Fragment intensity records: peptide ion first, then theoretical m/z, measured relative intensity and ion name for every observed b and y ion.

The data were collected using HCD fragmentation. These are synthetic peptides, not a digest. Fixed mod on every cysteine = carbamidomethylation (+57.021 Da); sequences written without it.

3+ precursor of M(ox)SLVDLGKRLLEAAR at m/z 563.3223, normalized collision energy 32
175.119/6 y1|235.075/26 b2|246.156/1 y2|317.193/6 y3|348.159/16 b3|414.756/3 y7(2+)|446.236/3 y4|447.227/2 b4|
478.804/2 y8(2+)|507.314/19 y9(2+)|508.781/1 b9(2+)|559.320/2 y5|562.254/2 b5|563.856/60 y10(2+)|621.370/79 y11(2+)|621.866/38 b11(2+)|
670.904/100 y12(2+)|672.404/3 y6|727.446/62 y13(2+)|770.962/42 y14(2+)|828.505/1 y7|860.455/1 b8

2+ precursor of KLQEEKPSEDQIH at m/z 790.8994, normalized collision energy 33
156.077/100 y1|242.186/4 b2|269.161/11 y2|370.245/6 b3|397.219/4 y3|499.287/4 b4|512.246/3 y4|628.330/9 b5|
656.823/7 b11(2+)|670.310/12 y11(2+)|713.365/3 b12(2+)|726.852/4 y12(2+)|728.321/2 y6|756.425/13 b6|825.374/26 y7|953.469/6 y8|
1082.511/3 y9|1184.579/5 b10|1211.554/3 y10|1312.638/4 b11|1425.722/6 b12

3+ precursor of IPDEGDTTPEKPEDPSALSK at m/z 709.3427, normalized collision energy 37
147.113/19 y1|211.144/7 b2|234.145/46 y2|301.679/1 y6(2+)|326.171/5 b3|347.229/16 y3|418.266/9 y4|455.214/4 b4|
472.240/15 y9(2+)|505.298/4 y5|512.235/1 b5|536.288/9 y10(2+)|602.351/100 y6|627.262/5 b6|649.335/14 y12(2+)|699.859/4 y13(2+)|
717.378/12 y7|728.310/2 b7|750.383/3 y14(2+)|762.839/1 b14(2+)|807.896/1 y15(2+)|829.357/3 b8|836.407/5 y16(2+)|846.420/7 y8|
900.929/3 y17(2+)|943.473/58 y9|958.442/8 y18(2+)|1006.968/2 y19(2+)|1055.453/1 b10|1071.568/6 y10|1297.663/16 y12|1398.711/1 y13

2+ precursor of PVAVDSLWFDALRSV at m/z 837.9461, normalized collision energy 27
118.086/13 y1|197.128/58 b2|268.166/100 b3|361.219/13 y3|367.234/32 b4|482.261/38 b5|545.341/34 y5|735.891/15 b13(2+)|
779.407/18 b14(2+)|807.436/51 y7|993.515/97 y8|1106.599/35 y9|1193.631/45 y10|1308.658/67 y11|1407.727/15 y12|1478.764/43 y13

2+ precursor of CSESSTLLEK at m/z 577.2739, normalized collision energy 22
147.113/17 y1|248.070/62 b2|276.155/25 y2|377.113/30 b3|389.239/22 y3|453.743/2 y8(2+)|464.145/11 b4|497.259/2 y9(2+)|
502.324/9 y4|551.177/2 b5|603.371/15 y5|690.403/39 y6|765.308/4 b7|777.435/75 y7|878.392/5 b8|906.478/100 y8|
993.510/30 y9|1007.435/4 b9

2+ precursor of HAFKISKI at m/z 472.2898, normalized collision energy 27
132.102/11 y1|209.103/47 b2|260.197/12 y2|347.229/11 y3|406.742/100 b7(2+)|684.383/23 b6|735.476/38 y6|806.513/30 y7

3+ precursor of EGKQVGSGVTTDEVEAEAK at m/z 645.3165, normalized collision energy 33
147.113/16 y1|187.071/2 b2|218.150/38 y2|300.161/6 b6(2+)|315.166/4 b3|347.193/16 y3|372.188/4 b8(2+)|418.230/45 y4|
421.722/2 b9(2+)|443.225/13 b4|472.246/6 b10(2+)|496.233/2 y9(2+)|542.293/13 b5|546.756/2 y10(2+)|547.272/64 y5|599.315/7 b6|
646.341/57 y6|686.347/7 b7|694.339/2 b14(2+)|743.368/43 b8|775.383/52 y7|810.392/2 y16(2+)|842.437/22 b9|890.410/100 y8|
943.484/6 b10|991.458/72 y9|1092.505/67 y10|1159.559/3 b12|1191.574/2 y11|1248.595/2 y12|1288.602/2 b13

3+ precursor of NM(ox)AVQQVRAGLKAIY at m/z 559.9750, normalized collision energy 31
182.081/37 y1|262.086/93 b2|295.165/23 y2|333.123/32 b3|366.202/3 y3|432.191/9 b4|446.274/12 y8(2+)|494.297/8 y4|
495.808/9 y9(2+)|559.838/99 y10(2+)|623.867/66 y11(2+)|656.861/3 b12(2+)|664.403/3 y6|673.401/100 y12(2+)|692.380/11 b13(2+)|708.920/88 y13(2+)|
735.440/9 y7|782.437/3 y14(2+)|891.541/4 y8|990.609/3 y9|1118.668/3 y10|1246.727/2 y11